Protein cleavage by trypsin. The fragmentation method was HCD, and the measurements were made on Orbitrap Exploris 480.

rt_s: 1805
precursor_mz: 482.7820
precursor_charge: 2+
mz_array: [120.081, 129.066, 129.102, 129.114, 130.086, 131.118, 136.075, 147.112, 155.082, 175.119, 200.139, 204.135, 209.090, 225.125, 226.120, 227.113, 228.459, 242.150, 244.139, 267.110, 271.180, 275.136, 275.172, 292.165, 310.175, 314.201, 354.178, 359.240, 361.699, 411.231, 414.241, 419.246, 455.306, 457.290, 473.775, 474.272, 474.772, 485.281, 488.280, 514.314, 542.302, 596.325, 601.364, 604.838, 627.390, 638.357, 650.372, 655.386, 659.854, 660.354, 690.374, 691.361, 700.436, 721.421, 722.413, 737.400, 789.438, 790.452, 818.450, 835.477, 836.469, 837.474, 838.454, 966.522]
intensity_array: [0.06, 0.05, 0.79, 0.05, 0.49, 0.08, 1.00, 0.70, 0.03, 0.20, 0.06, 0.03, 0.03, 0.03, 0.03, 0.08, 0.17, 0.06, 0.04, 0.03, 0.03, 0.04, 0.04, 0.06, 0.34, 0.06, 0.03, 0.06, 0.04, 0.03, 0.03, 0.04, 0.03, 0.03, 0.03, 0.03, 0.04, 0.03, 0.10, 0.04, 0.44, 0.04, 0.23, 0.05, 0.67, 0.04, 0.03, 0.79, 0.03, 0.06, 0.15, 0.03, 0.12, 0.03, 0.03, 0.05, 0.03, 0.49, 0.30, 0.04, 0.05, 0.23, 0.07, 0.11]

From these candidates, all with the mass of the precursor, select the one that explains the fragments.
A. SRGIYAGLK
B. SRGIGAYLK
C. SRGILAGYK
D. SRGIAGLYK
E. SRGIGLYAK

Answer: D

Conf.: very strong, 99%
What each peak is:
| m/z | ion |
|---|---|
| 136.075 | immonium Y |
| 129.102 | y1-H2O+ |
| 655.386 | b7+ |
| 147.112 | y1+ |
| 627.390 | a7+ |
| 130.086 | y1-NH3+ |
| 790.452 | a8+ |
| 542.302 | b6+ |
| 310.175 | y2+ |
| 818.450 | b8+ |
| 227.113 | b2-NH3+ |
| 292.165 | y2-H2O+ |
| 242.150 | internal GIA |
| 129.066 | internal AG |
| 129.114 | immonium R |
| 244.139 | b2+ |
| 638.357 | b7-NH3+ |
| 721.421 | y7+ |
| 485.281 | b5+ |
| 414.241 | b4+ |
| 457.290 | a5+ |
| 474.272 | precursor-NH3++ |
| 473.775 | precursor-H2O++ |